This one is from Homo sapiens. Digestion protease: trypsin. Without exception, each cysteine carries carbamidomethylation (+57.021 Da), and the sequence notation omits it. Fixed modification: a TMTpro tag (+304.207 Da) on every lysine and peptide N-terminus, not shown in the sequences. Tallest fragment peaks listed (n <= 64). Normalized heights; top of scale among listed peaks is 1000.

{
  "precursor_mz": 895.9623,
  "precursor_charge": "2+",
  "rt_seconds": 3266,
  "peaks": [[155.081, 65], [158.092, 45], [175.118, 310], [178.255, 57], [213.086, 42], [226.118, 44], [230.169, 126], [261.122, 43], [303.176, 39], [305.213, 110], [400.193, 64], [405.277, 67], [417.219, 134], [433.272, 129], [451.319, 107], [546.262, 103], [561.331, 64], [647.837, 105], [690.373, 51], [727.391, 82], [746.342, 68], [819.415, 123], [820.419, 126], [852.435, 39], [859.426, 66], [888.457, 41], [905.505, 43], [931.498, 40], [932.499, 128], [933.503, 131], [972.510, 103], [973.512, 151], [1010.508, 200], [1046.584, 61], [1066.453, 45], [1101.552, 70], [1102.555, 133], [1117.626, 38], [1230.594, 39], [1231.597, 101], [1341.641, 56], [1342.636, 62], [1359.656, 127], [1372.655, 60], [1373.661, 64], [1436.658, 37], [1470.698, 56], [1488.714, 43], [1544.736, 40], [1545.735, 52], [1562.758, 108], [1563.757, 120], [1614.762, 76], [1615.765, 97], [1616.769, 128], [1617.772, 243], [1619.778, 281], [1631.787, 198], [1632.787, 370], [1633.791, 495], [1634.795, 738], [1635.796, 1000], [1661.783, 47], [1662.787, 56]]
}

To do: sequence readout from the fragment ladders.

At charge 2+, a precursor m/z of 895.9623 gives a neutral mass of 1789.910 Da.

y series from the C-terminal end, starting value H2O + H+ (19.018):
y1 175.118: +156.100 = R
y2 303.176: +128.058 = Q
y3 417.219: +114.043 = N
y4 546.262: +129.043 = E
y6 746.342: +200.080 = a gap that fits A + E (order open)
y7 859.426: +113.084 = L/I
y8 972.510: +113.084 = L/I
y9 1101.552: +129.042 = E
y10 1230.594: +129.042 = E
Mass difference, last y ion to MH+: 560.32 = a gap consistent with Q + Q, after taking off the terminal +304.21

We read the b series from the N-terminus, starting from a proton (1.007):
b1 433.272: +432.265 = Q with the terminal +304.21
b2 561.331: +128.059 = Q
b3 690.373: +129.042 = E
b4 819.415: +129.042 = E
b5 932.499: +113.084 = L/I

The steps fix QQEELL{200.080}ENQR, where a mass stands for residues that they leave open. L is written for L/I.

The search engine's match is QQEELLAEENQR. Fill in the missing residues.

200.080: AE, 200.080 by calculation
Peptide mass: 1789.913 Da (calculated).

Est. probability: 99%
Peak annotations: 158.092 y1-17, 175.118 y1, 303.176 y2, 305.213 tag ion, 400.193 y3-17, 405.277 a1, 417.219 y3, 433.272 b1, 546.262 y4, 561.331 b2, 690.373 b3, 746.342 y6, 819.415 b4, 820.419 b4 13C, 859.426 y7, 932.499 b5, 933.503 b5 13C, 972.510 y8, 1101.552 y9, 1230.594 y10